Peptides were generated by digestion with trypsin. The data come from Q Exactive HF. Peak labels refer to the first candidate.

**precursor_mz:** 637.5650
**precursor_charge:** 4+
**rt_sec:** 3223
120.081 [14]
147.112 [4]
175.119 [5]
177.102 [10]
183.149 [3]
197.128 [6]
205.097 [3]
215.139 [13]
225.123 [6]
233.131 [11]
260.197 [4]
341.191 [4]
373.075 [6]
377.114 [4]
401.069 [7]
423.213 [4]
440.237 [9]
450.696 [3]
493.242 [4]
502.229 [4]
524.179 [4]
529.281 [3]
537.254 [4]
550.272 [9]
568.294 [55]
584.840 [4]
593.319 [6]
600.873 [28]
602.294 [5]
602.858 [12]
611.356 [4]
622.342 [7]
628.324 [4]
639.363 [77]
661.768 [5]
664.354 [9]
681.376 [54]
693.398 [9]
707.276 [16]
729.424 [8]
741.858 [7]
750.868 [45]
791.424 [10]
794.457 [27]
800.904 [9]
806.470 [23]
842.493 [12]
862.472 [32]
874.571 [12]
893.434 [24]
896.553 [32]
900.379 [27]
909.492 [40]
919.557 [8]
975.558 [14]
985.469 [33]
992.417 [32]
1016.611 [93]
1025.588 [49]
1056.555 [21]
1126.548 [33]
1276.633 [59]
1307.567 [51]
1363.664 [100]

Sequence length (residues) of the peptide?
21 amino acid residues.

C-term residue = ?
Residue: arginine (R).

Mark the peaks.
y11 at 1363.664, y10 at 1276.633, y4 at 568.294, y5 at 681.376, y12++ at 750.868, y7 at 909.492, y6 at 794.457, y14++ at 893.434, y8 at 1056.555, F immonium at 120.081, a2 at 215.139, y3 at 440.237, y5-NH3 at 664.354, y12-H2O++ at 741.858, b2-H2O at 225.123, y1 at 175.119, y3-NH3 at 423.213, internal DSLW at 502.229, y5++ at 341.191

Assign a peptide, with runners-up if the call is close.
ELGFDSLWVHSGYFDIIQQHR (0.99)

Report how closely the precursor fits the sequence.
A theoretical m/z of 637.5658 puts the error at -1.3 ppm.

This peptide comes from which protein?
Glycosyl hydrolase family 13 catalytic domain-containing protein (PPAR00522_LOCUS14248, A0A7S0YJE6, Polytomella parva), residues 505 to 525.

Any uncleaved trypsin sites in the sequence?
No, none.